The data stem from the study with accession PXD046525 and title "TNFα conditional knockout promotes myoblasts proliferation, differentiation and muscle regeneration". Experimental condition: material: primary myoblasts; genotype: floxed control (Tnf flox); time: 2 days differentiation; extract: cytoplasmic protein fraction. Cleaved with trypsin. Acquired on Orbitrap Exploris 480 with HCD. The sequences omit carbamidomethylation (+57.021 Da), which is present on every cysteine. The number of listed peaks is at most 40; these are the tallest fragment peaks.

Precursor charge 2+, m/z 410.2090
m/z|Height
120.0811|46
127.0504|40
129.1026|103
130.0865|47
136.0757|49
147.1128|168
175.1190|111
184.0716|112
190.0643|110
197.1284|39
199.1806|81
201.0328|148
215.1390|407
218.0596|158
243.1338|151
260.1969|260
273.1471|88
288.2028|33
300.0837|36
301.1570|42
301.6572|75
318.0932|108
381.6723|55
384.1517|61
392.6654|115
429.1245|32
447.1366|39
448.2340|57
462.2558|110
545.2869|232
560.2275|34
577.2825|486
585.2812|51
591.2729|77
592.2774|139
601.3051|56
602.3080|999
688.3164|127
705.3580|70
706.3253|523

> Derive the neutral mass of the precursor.
Result 818.403 Da; calc: (m/z − 1.00728) × 2.

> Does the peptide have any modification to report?
No modification to report.

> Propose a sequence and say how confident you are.
1) LEDSDLK (confidence 99%)

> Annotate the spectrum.
m/z 129.1026: y1-H2O
m/z 130.0865: y1-NH3
m/z 147.1128: y1
m/z 215.1390: a2
m/z 243.1338: b2
m/z 260.1969: y2
m/z 300.0837: int. DSD-H2O
m/z 318.0932: int. DSD
m/z 447.1366: int. EDSD
m/z 462.2558: y4
m/z 577.2825: y5
m/z 688.3164: y6-H2O
m/z 706.3253: y6

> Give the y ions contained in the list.
y1, y2, y4, y5 and y6.

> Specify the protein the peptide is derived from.
Endoplasmic reticulum chaperone BiP (Hspa5, P20029), residues 347 to 353.

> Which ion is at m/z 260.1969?
m/z 260.1969 is due to y2, that is, the last 2 residues (LK), charge 1+.